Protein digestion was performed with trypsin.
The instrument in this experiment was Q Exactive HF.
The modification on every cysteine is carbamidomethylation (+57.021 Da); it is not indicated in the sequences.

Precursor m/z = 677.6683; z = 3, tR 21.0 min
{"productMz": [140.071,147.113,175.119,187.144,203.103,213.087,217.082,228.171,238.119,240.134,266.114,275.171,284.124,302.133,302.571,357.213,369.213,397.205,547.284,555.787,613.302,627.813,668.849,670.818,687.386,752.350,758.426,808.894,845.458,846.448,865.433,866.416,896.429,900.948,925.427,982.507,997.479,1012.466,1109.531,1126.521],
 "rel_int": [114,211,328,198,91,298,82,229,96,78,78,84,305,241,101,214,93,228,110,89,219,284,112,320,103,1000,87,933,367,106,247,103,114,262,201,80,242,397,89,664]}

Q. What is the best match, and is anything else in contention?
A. {"ETALLYDDQHSAAANKQR": "confident"}

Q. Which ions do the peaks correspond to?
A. 175.119 y1, 203.103 a2, 213.087 b2-H2O, 284.124 b3-H2O, 302.133 b3, 397.205 b4-H2O, 547.284 y10-NH3++, 555.787 y10++, 613.302 y11++, 670.818 y12++, 687.386 y6, 752.350 y13++, 758.426 y7, 808.894 y14++, 845.458 y8, 865.433 y15++, 900.948 y16++, 982.507 y9

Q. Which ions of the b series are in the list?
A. b3.

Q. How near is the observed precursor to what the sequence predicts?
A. Compared with the calculated m/z (677.6679), the error amounts to +0.7 ppm.

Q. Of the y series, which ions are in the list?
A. y1, y6, y7, y8, y9, y10, y11, y12, y13, y14, y15 and y16.

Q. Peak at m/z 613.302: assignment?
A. What appears at m/z 613.302 is y11++, namely the last 11 residues (DQHSAAANKQR), charge 2+.